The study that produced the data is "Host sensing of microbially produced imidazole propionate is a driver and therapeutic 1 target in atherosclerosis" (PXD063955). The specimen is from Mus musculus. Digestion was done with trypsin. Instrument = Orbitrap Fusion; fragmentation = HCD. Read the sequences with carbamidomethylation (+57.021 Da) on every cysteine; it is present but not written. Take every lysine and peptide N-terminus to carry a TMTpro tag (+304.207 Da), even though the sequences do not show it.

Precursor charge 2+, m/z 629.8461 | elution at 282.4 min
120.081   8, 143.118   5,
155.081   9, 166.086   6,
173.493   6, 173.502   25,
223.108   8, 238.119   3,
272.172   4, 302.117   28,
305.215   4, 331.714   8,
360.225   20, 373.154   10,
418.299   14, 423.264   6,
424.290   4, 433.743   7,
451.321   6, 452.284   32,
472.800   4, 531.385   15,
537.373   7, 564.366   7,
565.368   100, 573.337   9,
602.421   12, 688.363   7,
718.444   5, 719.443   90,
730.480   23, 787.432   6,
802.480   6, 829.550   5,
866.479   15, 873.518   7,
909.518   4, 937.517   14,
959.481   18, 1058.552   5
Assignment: FLPGM[+15.9949]AVGF
Posterior probability: 0.99
PTMs: oxidation on M5 | Elemental formula: C54[13C]7H92N10[15N]2O14S | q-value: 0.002 | Source protein: Spermidine synthase (Srm, Q64674) | Location: 136-144 | Organism: Mus musculus | Observed mass: 1257.678 Da | Specificity: one end was not made by the enzyme | Residues the ladder does not order: P3-G4
Identified fragments:
m/z 166.086: y1
m/z 223.108: y2
m/z 452.284: b1
m/z 565.368: b2
m/z 719.443: b4
m/z 866.479: b5
m/z 937.517: b6
m/z 802.480: b5-CH4SO
m/z 873.518: b6-CH4SO
m/z 424.290: a1
m/z 537.373: a2
m/z 909.518: a6
m/z 155.081: int PG
m/z 302.117: int PGM[+15.9949]
m/z 373.154: int PGM[+15.9949]A
m/z 120.081: imm(F)
m/z 305.215: cleaved tag